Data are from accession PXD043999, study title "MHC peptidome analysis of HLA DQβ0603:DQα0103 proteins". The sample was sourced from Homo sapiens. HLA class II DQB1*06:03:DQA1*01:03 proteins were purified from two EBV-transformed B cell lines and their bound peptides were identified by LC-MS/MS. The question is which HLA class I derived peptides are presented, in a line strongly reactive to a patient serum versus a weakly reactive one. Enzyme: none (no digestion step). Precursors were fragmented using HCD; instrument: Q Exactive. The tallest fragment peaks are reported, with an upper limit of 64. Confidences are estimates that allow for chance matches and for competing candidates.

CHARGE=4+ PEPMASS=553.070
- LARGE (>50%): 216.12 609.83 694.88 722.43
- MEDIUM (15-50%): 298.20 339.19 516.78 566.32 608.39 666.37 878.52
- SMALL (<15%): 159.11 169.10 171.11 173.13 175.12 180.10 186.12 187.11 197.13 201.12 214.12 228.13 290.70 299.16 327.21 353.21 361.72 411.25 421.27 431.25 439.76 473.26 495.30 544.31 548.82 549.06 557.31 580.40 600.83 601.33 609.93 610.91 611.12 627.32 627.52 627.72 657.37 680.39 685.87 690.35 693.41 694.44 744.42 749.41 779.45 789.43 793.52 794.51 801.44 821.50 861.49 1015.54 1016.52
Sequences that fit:
1) GIRPAINVGLSVSRVGSAAQTR	near certain
Formula: C93H165N33O29 | Monoisotopic mass: 2208.2451 Da | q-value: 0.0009 | Protein match: ATP synthase F(1) complex subunit alpha, mitochondrial (ATP5F1A, P25705) | Taxon: Homo sapiens | Precursor neutral mass: 2208.251 Da | Order not fixed by the main ion series: G1-I2, P4-A5, G16-T21
Identified fragments: {"int(SV-CO)": 159.11, "int(PA)": 169.10, "b2": 171.11, "int(LS-CO)": 173.13, "y1": 175.12, "int(NV-CO)": 186.12, "int(SV)": 187.11, "int(LS)": 201.12, "int(NV)": 214.12, "int(IN)": 228.13, "b3": 327.21, "b7-NH3^2": 353.21, "b7^2": 361.72, "b8^2": 411.25, "b9-NH3^2": 431.25, "b9^2": 439.76, "y9^2": 473.26, "b5": 495.30, "y10^2": 516.78, "parent-NH3^4": 548.82, "parent-NH3^4 iso1": 549.06, "y11-H2O^2": 557.31, "y11^2": 566.32, "a6": 580.40, "y12-H2O^2": 600.83, "y12-H2O^2 iso1": 601.33, "b6": 608.39, "y12^2": 609.83, "y13-H2O^2": 657.37, "y13^2": 666.37, "y20^3": 680.39, "y14-H2O^2": 685.87, "y7": 690.35, "a7": 694.44, "y14^2": 694.88, "b7": 722.43, "y15^2": 744.42, "y8": 789.43, "y16^2": 801.44, "b8": 821.50, "b9-NH3": 861.49, "b9": 878.52, "y10-NH3": 1015.54}